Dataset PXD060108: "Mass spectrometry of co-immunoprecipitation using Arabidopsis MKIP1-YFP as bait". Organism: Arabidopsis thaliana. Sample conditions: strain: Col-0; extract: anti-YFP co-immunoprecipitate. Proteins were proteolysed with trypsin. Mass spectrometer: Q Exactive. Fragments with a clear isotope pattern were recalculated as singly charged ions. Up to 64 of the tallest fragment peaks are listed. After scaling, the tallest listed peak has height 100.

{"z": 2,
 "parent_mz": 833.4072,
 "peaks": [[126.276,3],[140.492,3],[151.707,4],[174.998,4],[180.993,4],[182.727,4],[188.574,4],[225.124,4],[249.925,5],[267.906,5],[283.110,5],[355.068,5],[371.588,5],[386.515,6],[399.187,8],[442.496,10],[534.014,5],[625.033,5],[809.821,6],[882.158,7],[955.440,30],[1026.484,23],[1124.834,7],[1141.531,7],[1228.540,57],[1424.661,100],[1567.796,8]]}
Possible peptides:
1. LQPVSDAGGEATTYTR, very likely, 90%
Precursor mass error: -0.4 ppm
Explained intensity: 66%
Residues the ladder does not order: L1-Q2, P3-V4, S5-D6, G8-R16
Peak annotations:
225.124: b2-NH3
399.187: int PVSD
955.440: y9
1026.484: y10
1228.540: y12
1424.661: y14